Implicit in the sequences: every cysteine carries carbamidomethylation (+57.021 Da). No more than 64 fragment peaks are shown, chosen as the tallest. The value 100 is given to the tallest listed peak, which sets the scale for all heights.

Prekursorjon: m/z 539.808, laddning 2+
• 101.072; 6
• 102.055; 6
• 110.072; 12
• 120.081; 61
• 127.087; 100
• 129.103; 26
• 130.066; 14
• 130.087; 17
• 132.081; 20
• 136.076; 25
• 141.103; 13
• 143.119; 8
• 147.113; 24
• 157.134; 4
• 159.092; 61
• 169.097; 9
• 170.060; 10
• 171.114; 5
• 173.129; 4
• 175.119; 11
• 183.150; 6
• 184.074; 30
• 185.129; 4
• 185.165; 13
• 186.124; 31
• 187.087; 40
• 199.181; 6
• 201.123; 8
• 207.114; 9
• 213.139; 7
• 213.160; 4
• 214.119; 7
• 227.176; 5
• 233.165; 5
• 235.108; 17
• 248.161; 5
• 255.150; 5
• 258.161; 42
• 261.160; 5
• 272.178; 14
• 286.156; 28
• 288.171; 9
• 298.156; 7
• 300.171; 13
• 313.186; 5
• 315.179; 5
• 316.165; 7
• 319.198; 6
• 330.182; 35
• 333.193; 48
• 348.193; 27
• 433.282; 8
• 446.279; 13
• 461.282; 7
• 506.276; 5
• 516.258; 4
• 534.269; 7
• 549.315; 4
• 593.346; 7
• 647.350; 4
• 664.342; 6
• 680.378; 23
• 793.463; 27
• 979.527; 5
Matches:
* VWLSFLWK (0.99)
Formula: C57H79N11O10
Intensity explained: 45%
Backbone bonds with an ion: 6 of 7
Protein match: Vacuolar protein sorting protein Vps66 (NCU04580, Q1K657)
Protein positions: 233-240
Precursor neutral mass: 1077.601 Da
Order taken from the database: V1-W2
Labelled peaks: 147.113 [y_1] | 333.193 [y_2] | 446.279 [y_3] | 593.346 [y_4] | 680.378 [y_5] | 793.463 [y_6] | 286.156 [b_2] | 129.103 [y_1-18] | 130.087 [y_1-17] | 316.165 [y_2-17] | 258.161 [a_2] | 330.182 [internal-LSF-18] | 348.193 [internal-LSF] | 534.269 [internal-WLSF] | 120.081 [F immonium] | 159.092 [W immonium]

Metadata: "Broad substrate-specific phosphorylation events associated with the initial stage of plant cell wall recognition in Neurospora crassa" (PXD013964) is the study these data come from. The origin of the sample is Neurospora crassa. Recorded for this sample: strain: FGSC 2489; genotype: wild type; medium: Vogel's salts, pre-grown on 2% sucrose; treatment: D-xylose; dose: 2 mM; time: 2 minute. The proteins underwent trypsin digestion. Spectra from Q Exactive.